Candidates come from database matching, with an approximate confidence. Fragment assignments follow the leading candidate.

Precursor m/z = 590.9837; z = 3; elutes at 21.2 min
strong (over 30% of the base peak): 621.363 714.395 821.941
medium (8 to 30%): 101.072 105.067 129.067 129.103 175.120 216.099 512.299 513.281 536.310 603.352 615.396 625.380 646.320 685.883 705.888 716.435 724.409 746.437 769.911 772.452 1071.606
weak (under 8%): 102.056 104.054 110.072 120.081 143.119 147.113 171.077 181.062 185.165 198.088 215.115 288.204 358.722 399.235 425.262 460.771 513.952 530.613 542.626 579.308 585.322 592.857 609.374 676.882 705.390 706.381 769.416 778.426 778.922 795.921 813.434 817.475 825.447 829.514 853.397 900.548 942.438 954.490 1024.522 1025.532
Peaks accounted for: y1 +R at 175.12 | y2 +I at 288.20 | y3 +H at 425.26 | y4 +S at 512.30 | y5 +L at 625.38 | y6 +F at 772.45 | y7 +K at 900.55 | y9 +GN at 1071.61 | y9++ at 536.31 | y10++ +L at 592.86 | y11++ +G at 621.36 | y12++ +E at 685.88 | y13++ +G at 714.40 | y14++ +Q at 778.43 | y15++ +S at 821.94 | b2 +GA at 129.07 | b3 +S at 216.10 | y12-H2O++ at 676.88 | y13-H2O++ at 705.39 | y13-NH3++ at 705.89 | y14-H2O++ at 769.42 | y14-NH3++ at 769.91 | y15-NH3++ at 813.43 | b3-H2O at 198.09 | a2 at 101.07 | immonium E at 102.06 | immonium H at 110.07 | immonium F at 120.08 | y14++ M+1 at 778.92
Match: GASQGEGLGNKFLSHIR
Confidence: 0.99
Competing matches: none found
Modified residues: none
Bond coverage: 14 of 16
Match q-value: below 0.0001
Protein: Ribosome-binding ATPase YchF (ychF, A0A8S0WVQ8)
Location: 79-95
Species: Acididesulfobacillus acetoxydans
Neutral mass: 1769.929 Da
Residues the ladder does not order: G1-A2, G9-N10
Likely also present: RIEPLDTEAMAQIRK (3+, m/z 590.99): y1 at 147.11 | b3 at 399.24 | b5 at 609.37 | y5 at 615.40 | y6 at 746.44 | y7 at 817.48 | b7 at 825.45 | b8 at 954.49 | b9 at 1025.53

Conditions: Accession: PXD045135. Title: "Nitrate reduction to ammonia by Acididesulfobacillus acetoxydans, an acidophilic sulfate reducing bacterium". The sample originates from Acididesulfobacillus acetoxydans. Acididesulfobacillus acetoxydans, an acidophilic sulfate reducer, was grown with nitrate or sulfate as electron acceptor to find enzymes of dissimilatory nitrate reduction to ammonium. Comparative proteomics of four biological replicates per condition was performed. Conditions of this sample: strain: DSM 29876; material: cells; medium: anoxic basal medium with glycerol and yeast extract; time: mid-exponential phase; treatment: nitrate as electron acceptor (20 mM nitrate). Proteins were subjected to digestion with trypsin. The instrument was Orbitrap Exploris 480, and the fragmentation method was HCD.